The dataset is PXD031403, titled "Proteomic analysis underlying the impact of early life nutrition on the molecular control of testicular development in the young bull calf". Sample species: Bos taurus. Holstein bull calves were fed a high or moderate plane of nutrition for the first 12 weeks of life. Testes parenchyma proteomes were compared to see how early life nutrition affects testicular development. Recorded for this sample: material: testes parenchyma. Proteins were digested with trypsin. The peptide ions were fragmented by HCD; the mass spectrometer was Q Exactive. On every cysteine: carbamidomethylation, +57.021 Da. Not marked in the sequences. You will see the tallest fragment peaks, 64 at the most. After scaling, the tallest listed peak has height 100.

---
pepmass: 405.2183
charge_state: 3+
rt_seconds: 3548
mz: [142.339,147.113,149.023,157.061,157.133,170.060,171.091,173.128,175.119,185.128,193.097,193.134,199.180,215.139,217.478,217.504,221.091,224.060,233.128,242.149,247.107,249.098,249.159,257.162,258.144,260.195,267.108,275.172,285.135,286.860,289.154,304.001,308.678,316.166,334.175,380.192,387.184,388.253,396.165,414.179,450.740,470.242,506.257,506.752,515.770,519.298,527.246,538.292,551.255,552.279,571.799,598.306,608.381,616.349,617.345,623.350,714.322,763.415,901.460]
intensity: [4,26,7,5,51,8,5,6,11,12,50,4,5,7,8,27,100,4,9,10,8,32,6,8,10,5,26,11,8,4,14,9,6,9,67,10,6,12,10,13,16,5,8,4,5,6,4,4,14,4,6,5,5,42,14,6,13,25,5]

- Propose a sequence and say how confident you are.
  1) ALEHFPMLQK (99%)

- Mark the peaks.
  147.113: y(1); 157.133: a(2); 185.128: b(2); 257.162: y(2)-H2O; 258.144: y(2)-NH3; 275.172: y(2); 308.678: y(5) 2+; 380.192: int(LEH); 388.253: y(3); 396.165: int(EHF-H2O); 414.179: int(EHF); 450.740: y(7) 2+; 470.242: b(8) 2+; 506.257: y(8)-H2O 2+; 506.752: y(8)-NH3 2+; 519.298: y(4); 571.799: y(9) 2+; 598.306: b(5); 616.349: y(5); 763.415: y(6)

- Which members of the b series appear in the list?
  b2, b5 and b8.

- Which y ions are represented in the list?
  y1, y2, y3, y4, y5, y6, y7 and y9.

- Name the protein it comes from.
  Glycerol-3-phosphate dehydrogenase, mitochondrial (GPD2, A6QLU1), residues 200 to 209.